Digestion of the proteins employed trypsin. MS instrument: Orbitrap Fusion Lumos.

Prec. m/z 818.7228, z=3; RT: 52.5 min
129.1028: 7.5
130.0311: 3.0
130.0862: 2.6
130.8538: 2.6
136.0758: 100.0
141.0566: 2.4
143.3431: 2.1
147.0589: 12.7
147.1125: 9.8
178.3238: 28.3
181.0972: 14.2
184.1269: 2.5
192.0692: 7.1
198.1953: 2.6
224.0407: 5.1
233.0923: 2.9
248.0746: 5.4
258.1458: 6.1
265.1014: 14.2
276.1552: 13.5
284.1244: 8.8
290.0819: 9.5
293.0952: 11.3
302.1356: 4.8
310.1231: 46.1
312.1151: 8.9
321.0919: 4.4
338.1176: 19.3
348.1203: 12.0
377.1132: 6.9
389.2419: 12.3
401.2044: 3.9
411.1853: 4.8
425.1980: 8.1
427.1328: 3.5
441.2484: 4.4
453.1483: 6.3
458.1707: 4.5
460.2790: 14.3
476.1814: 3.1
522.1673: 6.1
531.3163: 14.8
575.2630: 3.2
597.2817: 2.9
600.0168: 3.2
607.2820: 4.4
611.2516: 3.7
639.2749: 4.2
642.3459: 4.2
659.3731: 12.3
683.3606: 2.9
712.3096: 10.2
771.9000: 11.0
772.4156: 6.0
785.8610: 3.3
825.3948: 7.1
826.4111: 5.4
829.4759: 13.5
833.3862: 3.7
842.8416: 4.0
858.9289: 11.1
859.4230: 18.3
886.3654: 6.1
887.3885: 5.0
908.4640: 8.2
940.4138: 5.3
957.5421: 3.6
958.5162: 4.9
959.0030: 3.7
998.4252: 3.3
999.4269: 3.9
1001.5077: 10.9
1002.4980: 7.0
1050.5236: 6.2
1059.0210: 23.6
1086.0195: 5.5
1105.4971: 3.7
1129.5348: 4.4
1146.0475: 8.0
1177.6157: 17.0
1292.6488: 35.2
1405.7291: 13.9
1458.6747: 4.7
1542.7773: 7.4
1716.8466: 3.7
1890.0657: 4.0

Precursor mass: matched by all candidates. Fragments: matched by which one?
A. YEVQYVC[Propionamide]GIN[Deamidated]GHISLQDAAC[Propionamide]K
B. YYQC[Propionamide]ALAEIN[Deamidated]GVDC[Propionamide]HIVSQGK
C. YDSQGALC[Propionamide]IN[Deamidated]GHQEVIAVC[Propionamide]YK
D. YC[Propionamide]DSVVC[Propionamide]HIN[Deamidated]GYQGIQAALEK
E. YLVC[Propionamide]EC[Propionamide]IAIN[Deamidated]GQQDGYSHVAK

D, that is, YC[Propionamide]DSVVC[Propionamide]HIN[Deamidated]GYQGIQAALEK.

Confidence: 0.99
Interpreted peaks:
y1-H2O+ 129.1028
y1-NH3+ 130.0862
imm Y 136.0758
y1+ 147.1125
y2-H2O+ 258.1458
y2+ 276.1552
DSV-H2O internal 284.1244
C[Propionamide]D internal 290.0819
DSV internal 302.1356
a2+ 310.1231
C[Propionamide]H internal 312.1151
b2+ 338.1176
C[Propionamide]DS internal 377.1132
y3+ 389.2419
DSVV internal 401.2044
C[Propionamide]HI internal 425.1980
b3+ 453.1483
y4+ 460.2790
C[Propionamide]DSV internal 476.1814
b4-H2O+ 522.1673
y5+ 531.3163
b10++ 639.2749
y6-NH3+ 642.3459
y6+ 659.3731
y14++ 771.9000
y8+ 829.4759
y15++ 858.9289
y15++ M+1 859.4230
y16++ 908.4640
y9+ 957.5421
y18++ 1001.5077
y19-NH3++ 1050.5236
y19++ 1059.0210
y20++ 1146.0475
y11+ 1177.6157
y12+ 1292.6488
y13+ 1405.7291
y14+ 1542.7773
y15+ 1716.8466